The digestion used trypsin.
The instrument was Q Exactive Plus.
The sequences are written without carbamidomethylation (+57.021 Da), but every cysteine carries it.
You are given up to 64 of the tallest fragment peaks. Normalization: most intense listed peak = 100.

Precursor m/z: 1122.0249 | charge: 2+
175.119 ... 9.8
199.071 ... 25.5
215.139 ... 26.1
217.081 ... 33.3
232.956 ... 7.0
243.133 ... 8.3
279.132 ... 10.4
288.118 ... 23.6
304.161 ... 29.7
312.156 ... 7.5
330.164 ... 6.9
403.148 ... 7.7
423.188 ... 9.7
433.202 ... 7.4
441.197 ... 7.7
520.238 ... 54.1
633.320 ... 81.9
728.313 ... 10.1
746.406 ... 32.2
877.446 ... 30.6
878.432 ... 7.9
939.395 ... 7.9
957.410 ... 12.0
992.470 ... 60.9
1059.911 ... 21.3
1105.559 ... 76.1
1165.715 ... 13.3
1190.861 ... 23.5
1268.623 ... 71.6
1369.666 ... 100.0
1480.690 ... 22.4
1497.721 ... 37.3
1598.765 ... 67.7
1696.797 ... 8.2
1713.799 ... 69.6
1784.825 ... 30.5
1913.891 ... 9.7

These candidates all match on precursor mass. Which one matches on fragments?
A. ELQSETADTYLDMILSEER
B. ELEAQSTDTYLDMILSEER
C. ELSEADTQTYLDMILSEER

Which one? C, ELSEADTQTYLDMILSEER. The number of matched b and y ions is 12 for A, 12 for B and 18 for C.

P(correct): 0.99
Labelled peaks:
1369.666  y11
633.320  y5
1105.559  y9
1268.623  y10
1713.799  y14
1598.765  y13
992.470  y8
520.238  y4
1497.721  y12
217.081  int SE
746.406  y6
877.446  y7
1784.825  y15
304.161  y2
215.139  a2
199.071  int SE-18
288.118  int SEA
1480.690  y12-17
957.410  b9-18
728.313  b7-18
175.119  y1
1913.891  y16
243.133  b2
1696.797  y14-17
441.197  b4-18
403.148  int SEAD
312.156  b3-18
433.202  y3
330.164  b3